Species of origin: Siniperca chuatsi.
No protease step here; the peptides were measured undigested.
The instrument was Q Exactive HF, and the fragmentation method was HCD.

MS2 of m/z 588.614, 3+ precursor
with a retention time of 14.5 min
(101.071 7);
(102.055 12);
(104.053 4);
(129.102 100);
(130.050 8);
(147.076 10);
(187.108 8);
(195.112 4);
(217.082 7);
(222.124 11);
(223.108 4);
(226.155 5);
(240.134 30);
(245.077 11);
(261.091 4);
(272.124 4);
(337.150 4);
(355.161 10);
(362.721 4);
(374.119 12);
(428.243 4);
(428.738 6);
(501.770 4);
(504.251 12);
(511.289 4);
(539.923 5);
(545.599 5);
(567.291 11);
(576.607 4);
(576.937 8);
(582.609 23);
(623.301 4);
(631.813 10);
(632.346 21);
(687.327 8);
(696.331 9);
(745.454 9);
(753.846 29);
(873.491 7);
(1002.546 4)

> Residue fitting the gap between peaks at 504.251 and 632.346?
Gap: 128.095 | Match: lysine (K) | Residue mass: 128.095

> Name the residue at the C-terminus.
That is glutamine (Q).

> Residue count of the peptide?
Length: 14 residues.

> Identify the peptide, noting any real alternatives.
EKDEEMEQIKRNSQ, 99%

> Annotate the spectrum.
147.076 → y1
504.251 → y4
632.346 → y5
873.491 → y7
501.770 → y8²⁺
567.291 → y9²⁺
631.813 → y10²⁺
696.331 → y11²⁺
753.846 → y12²⁺
545.599 → y13³⁺
130.050 → y1-NH3
217.082 → y2-NH3
428.243 → y7-H2O²⁺
428.738 → y7-NH3²⁺
623.301 → y10-NH3²⁺
687.327 → y11-H2O²⁺
240.134 → b2-H2O
355.161 → b3-H2O
102.055 → a1
582.609 → parent-H2O³⁺
245.077 → internal-DE
261.091 → internal-EM
374.119 → internal-DEE
101.071 → Q immonium
104.053 → M immonium